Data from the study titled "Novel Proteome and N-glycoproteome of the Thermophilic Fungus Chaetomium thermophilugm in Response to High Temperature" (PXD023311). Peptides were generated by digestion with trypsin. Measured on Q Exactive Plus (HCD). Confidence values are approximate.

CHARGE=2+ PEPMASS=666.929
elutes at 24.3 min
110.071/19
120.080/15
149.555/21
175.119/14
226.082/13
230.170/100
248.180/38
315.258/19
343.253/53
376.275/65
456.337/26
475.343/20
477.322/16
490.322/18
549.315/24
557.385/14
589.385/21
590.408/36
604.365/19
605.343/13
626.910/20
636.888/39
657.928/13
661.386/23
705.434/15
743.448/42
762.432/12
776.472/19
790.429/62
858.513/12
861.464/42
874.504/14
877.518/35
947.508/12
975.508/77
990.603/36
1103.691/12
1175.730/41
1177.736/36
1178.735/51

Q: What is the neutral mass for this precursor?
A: First m/z − 1.00728, then × 2: 1331.843 Da.

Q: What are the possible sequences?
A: [+229.1629]-LITADLTK[+229.1629]
Probability: 0.99
Could also be: none

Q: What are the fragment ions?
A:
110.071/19 unknown
120.080/15 unknown
149.555/21 unknown
175.119/14 unknown
226.082/13 unknown
230.170/100 cleaved tag
248.180/38 unknown
315.258/19 a1
343.253/53 b1
376.275/65 y1
456.337/26 b2
475.343/20 unknown
477.322/16 y2
490.322/18 unknown
549.315/24 unknown
557.385/14 b3
589.385/21 unknown
590.408/36 y3
604.365/19 unknown
605.343/13 unknown
626.910/20 unknown
636.888/39 unknown
657.928/13 p-H2O 2+
661.386/23 unknown
705.434/15 y4
743.448/42 b5
762.432/12 unknown
776.472/19 y5
790.429/62 unknown
858.513/12 unknown
861.464/42 unknown
874.504/14 unknown
877.518/35 y6
947.508/12 unknown
975.508/77 unknown
990.603/36 y7
1103.691/12 unknown
1175.730/41 unknown
1177.736/36 unknown
1178.735/51 unknown

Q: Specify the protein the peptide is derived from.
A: cAMP-dependent protein kinase (CTHT_0023760, G0S518, Chaetomium thermophilum), residues 420 to 427.

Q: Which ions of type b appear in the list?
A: b1, b2, b3 and b5.